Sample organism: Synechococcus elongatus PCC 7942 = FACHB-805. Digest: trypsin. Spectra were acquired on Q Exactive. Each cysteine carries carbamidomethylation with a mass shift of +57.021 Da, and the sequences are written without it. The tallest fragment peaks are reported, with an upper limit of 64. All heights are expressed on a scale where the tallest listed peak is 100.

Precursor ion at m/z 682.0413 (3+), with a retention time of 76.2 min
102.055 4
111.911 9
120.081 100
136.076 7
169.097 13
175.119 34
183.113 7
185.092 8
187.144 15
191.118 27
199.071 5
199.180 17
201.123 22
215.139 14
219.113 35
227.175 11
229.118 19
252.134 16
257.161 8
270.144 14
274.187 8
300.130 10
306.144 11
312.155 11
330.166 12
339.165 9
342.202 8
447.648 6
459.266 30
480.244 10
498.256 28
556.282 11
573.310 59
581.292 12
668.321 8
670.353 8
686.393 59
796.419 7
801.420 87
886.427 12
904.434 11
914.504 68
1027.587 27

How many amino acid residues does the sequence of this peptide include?
Residues: 19.

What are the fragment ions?
175.119 [y1]; 274.187 [y2]; 459.266 [y4]; 573.310 [y5]; 686.393 [y6]; 801.420 [y7]; 914.504 [y8]; 1027.587 [y9]; 219.113 [b2]; 306.144 [b3]; 904.434 [b9]; 257.161 [y2-17]; 556.282 [y5-17]; 670.353 [b7-18]; 886.427 [b9-18]; 191.118 [a2]; 169.097 [internal PA]; 185.092 [internal SP]; 187.144 [internal TL-28]; 199.180 [internal LL-28]; 201.123 [internal LD-28]; 215.139 [internal TL]; 227.175 [internal LL]; 229.118 [internal LD]; 252.134 [internal PAT-18]; 270.144 [internal PAT]; 300.130 [internal NGQ]; 312.155 [internal TLD-18]; 330.166 [internal TLD]; 342.202 [internal LLD]; 498.256 [internal PATLD]; 120.081 [imm(F)]

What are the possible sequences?
#1 FASPATLDTLLLDINGQVR: 0.99

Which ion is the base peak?
The ion at m/z 120.081 is imm(F), corresponding to the immonium ion of phenylalanine.

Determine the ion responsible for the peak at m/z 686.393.
You are looking at y6 at m/z 686.393, which corresponds to the last 6 residues (INGQVR), charge 1+.

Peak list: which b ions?
b2, b3 and b9.

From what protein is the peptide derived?
Type IV pilus assembly protein PilO (Synpcc7942_2451, Q31KD8), residues 105 to 123.